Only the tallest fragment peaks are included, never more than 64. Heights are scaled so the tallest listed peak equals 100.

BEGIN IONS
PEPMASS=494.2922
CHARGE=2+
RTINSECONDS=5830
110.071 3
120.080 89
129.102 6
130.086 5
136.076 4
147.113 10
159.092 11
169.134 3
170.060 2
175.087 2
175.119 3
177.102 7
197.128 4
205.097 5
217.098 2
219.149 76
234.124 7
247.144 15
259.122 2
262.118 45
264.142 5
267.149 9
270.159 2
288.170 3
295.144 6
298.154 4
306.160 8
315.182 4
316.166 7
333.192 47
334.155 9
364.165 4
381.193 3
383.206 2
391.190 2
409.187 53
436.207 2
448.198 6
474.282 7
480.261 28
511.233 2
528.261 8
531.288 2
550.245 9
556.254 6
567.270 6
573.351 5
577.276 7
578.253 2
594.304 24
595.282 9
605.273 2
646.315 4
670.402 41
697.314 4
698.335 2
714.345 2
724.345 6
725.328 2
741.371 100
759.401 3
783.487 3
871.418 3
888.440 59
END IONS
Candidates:
* GFLPVWIR, firm
Modified residues: none; Theoretical neutral mass: 986.5702 Da; Error: -0.3 ppm; Cleavages seen: 5 of 7; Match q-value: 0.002; From protein: Mitochondrial uncoupling protein 4 (g.22167, A0A1B6FXG2); Observed mass: 986.570 Da
Annotated peaks: imm. F (120.080), imm. W (159.092), y1 (175.119), a2 (177.102), b2 (205.097), int(PVW) (383.206), y3 (474.282), y4 (573.351), y5 (670.402), y6 (783.487)
Likely co-fragmented peptide: VFFNFWK (2+, m/z 494.26): y1 (147.113), b2 (247.144), y2 (333.192), y3 (480.261), y4 (594.304), y5 (741.371), y6 (888.440)

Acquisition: Digest: trypsin. Instrument | Orbitrap Fusion Lumos.